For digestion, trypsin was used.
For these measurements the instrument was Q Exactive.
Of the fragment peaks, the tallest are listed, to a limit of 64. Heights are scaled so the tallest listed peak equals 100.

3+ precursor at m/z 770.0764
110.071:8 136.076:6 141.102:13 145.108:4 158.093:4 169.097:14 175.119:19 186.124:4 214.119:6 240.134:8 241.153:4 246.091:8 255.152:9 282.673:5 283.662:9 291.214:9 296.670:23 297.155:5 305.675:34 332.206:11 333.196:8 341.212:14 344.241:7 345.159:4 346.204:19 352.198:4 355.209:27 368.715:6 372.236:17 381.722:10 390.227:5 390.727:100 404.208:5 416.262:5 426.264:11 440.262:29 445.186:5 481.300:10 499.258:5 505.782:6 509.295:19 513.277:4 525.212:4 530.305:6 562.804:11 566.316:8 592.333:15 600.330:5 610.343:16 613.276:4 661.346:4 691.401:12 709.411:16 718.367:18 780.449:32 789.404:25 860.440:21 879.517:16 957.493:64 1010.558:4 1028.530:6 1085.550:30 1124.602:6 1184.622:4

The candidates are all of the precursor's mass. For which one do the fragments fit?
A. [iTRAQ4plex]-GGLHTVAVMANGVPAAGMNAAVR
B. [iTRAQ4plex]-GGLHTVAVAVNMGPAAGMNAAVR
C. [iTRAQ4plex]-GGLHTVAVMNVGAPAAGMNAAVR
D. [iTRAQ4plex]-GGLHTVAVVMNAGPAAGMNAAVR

Candidate C, [iTRAQ4plex]-GGLHTVAVMNVGAPAAGMNAAVR.

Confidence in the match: confident, 99%
Interpreted peaks:
110.07  H immonium
141.10  AP-CO internal
145.11  intact tag
158.09  y1-NH3
169.10  AP internal
175.12  y1
186.12  NV-CO internal
214.12  NV internal
240.13  APA internal
246.09  MN internal
255.15  b4++
296.67  b5-H2O++
297.16  GAPA internal
305.68  b5++
344.24  a3
345.16  VMN internal
346.20  b6-H2O++
352.20  LHT internal
355.21  b6++
372.24  b3
381.72  b7-H2O++
390.73  b7++
416.26  y4
440.26  b8++
481.30  a4
505.78  b9++
509.30  b4
513.28  y5-NH3
530.31  y5
562.80  b10++
592.33  b5-H2O
610.34  b5
661.35  y6
691.40  b6-H2O
709.41  b6
718.37  y7
780.45  b7
789.40  y8
860.44  y9
879.52  b8
957.49  y10
1010.56  b9
1028.53  y11
1085.55  y12
1124.60  b10
1184.62  y13